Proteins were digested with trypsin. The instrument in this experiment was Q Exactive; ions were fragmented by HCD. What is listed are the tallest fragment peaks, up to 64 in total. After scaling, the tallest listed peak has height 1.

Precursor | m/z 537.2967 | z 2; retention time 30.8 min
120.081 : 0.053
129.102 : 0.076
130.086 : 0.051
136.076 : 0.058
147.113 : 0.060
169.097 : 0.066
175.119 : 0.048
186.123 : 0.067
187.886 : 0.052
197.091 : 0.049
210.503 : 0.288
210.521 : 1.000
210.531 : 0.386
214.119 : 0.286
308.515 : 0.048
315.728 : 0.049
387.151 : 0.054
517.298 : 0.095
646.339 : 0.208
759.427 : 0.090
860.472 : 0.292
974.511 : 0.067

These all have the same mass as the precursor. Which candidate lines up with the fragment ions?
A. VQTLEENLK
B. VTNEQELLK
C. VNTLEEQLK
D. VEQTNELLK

C, namely VNTLEEQLK. b and y ions matched in the spectrum: 2 for A, 3 for B, 7 for C and 2 for D.

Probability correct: 0.99
Peak annotations:
129.10  y1-18
130.09  y1-17
147.11  y1
186.12  a2
197.09  b2-17
214.12  b2
387.15  EEQ internal
517.30  y4
646.34  y5
759.43  y6
860.47  y7
974.51  y8